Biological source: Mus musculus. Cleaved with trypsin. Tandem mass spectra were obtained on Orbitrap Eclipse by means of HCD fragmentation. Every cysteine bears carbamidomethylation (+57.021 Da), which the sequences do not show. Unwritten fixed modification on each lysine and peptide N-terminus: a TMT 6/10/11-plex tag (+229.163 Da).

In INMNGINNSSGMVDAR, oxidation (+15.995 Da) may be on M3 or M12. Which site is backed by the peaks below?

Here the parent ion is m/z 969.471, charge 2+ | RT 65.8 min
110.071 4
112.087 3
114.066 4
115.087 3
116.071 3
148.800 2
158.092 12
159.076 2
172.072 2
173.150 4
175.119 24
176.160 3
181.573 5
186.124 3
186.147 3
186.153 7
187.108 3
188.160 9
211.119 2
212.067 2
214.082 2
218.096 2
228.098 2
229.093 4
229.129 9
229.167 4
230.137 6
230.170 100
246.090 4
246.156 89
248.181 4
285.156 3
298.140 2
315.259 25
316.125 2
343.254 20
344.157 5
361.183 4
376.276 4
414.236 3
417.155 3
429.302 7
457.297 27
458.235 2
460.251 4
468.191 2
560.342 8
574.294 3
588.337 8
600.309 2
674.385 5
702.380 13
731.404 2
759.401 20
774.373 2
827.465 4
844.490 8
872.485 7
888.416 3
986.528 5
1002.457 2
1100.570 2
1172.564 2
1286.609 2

The modification must be on M12, not on M3, to fit b3 at 588.337, b4 at 702.380 and b5 at 759.401. Answer: M12 (INMNGINNSSGM(+15.99)VDAR).

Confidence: 99%
Peaks accounted for: 112.087 (immonium R-NH3); 158.092 (y1-NH3); 172.072 (NG internal); 175.119 (y1); 218.096 (NM-CO internal); 229.093 (NN internal); 229.129 (y2-NH3); 230.170 (intact tag); 246.090 (NM internal); 246.156 (y2); 285.156 (NGI internal); 315.259 (a1); 316.125 (NNS internal); 343.254 (b1); 344.157 (y3-NH3); 361.183 (y3); 417.155 (NMNG internal); 429.302 (a2); 457.297 (b2); 460.251 (y4); 560.342 (a3); 588.337 (b3); 600.309 (y6-CH4SO); 674.385 (a4); 702.380 (b4); 731.404 (a5); 759.401 (b5); 774.373 (y8-CH4SO); 844.490 (a6); 872.485 (b6); 888.416 (y9-CH4SO); 986.528 (b7); 1002.457 (y10-CH4SO); 1100.570 (b8); 1172.564 (y12-CH4SO); 1286.609 (y13-CH4SO)